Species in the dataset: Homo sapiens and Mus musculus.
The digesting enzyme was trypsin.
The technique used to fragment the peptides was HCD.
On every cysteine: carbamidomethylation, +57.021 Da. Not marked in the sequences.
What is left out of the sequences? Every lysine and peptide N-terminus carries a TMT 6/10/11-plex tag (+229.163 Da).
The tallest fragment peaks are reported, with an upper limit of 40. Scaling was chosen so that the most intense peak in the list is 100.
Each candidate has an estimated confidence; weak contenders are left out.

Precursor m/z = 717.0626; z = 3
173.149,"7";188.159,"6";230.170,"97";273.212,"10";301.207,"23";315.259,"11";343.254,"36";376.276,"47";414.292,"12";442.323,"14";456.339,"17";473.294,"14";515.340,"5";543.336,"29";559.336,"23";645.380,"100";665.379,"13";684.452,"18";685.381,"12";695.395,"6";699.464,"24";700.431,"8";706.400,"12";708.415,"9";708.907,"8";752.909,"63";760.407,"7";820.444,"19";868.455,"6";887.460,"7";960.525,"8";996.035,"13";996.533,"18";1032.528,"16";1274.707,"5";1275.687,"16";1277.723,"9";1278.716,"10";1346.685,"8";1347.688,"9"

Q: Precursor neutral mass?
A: 2148.166 Da, which is the difference m/z − 1.00728 multiplied by 3.

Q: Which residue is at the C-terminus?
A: Lysine, i.e. K.

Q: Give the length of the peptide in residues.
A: 13 amino acid residues.

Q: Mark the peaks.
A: 645.38 -> y4+ | 230.17 -> tag ion | 752.91 -> b9++ | 376.28 -> y1+ | 543.34 -> b3+ | 301.21 -> b1+ | 559.34 -> y6++ | 820.44 -> b5+ | 1032.53 -> b7+ | 473.29 -> y2-H2O+ | 665.38 -> y8++ | 706.40 -> b4+ | 414.29 -> b2+ | 273.21 -> a1+ | 760.41 -> y5+ | 887.46 -> b12++ | 695.40 -> b8++ | 868.46 -> y11++ | 515.34 -> a3+

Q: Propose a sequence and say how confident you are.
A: ALEYNPDKDPGDK
Estimated probability: 0.99

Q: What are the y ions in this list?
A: y1, y4, y5, y6, y8 and y11.

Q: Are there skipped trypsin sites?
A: Cleavage was missed after K8, for a total of 1.